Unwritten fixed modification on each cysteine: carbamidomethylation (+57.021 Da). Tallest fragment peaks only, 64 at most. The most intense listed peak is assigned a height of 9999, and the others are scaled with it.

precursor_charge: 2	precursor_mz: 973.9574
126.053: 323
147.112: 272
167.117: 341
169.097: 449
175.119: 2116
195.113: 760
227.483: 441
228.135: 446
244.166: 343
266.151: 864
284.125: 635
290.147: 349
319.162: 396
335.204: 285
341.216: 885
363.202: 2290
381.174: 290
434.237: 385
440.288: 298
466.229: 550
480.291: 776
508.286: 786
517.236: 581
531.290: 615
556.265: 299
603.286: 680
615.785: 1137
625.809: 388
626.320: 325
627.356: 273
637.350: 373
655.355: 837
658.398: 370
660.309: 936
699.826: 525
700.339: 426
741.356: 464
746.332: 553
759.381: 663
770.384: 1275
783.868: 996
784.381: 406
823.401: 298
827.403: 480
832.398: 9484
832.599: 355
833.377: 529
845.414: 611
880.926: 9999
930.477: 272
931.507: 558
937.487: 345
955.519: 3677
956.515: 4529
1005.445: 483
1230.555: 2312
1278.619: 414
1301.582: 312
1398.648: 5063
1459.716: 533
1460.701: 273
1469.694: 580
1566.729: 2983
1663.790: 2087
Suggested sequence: DAPPPAPAPQTASPTEEDR [0.98]
Modified residues: none
Elemental formula: C82H127N23O32
Error: -0.8 ppm
Matched intensity: 64%
Bond coverage: 12 of 18
Organism: Bos taurus
Observed mass: 1945.900 Da
Fragment matches:
126.053: 323 = unknown
147.112: 272 = unknown
167.117: 341 = int. PP-CO
169.097: 449 = int. AP
175.119: 2116 = y1
195.113: 760 = int. PP
227.483: 441 = unknown
228.135: 446 = unknown
244.166: 343 = unknown
266.151: 864 = int. APP
284.125: 635 = b3
290.147: 349 = y2
319.162: 396 = unknown
335.204: 285 = unknown
341.216: 885 = unknown
363.202: 2290 = int. APPP
381.174: 290 = b4
434.237: 385 = int. PPAPA
440.288: 298 = unknown
466.229: 550 = unknown
480.291: 776 = unknown
508.286: 786 = unknown
517.236: 581 = unknown
531.290: 615 = int. PPPAPA
556.265: 299 = unknown
603.286: 680 = unknown
615.785: 1137 = y11^2
625.809: 388 = unknown
626.320: 325 = unknown
627.356: 273 = unknown
637.350: 373 = unknown
655.355: 837 = unknown
658.398: 370 = unknown
660.309: 936 = unknown
699.826: 525 = y13^2
700.339: 426 = unknown
741.356: 464 = unknown
746.332: 553 = y6
759.381: 663 = unknown
770.384: 1275 = unknown
783.868: 996 = y15^2
784.381: 406 = unknown
823.401: 298 = y16-H2O^2
827.403: 480 = unknown
832.398: 9484 = y16^2
832.599: 355 = unknown
833.377: 529 = y7
845.414: 611 = unknown
880.926: 9999 = y17^2
930.477: 272 = unknown
931.507: 558 = unknown
937.487: 345 = unknown
955.519: 3677 = unknown
956.515: 4529 = unknown
1005.445: 483 = y9
1230.555: 2312 = y11
1278.619: 414 = unknown
1301.582: 312 = y12
1398.648: 5063 = y13
1459.716: 533 = unknown
1460.701: 273 = unknown
1469.694: 580 = y14
1566.729: 2983 = y15
1663.790: 2087 = y16

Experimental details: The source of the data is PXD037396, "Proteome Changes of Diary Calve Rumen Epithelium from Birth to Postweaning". Source species: Bos taurus. Protease for the digest: trypsin. Instrument: Q Exactive HF (fragmentation by HCD).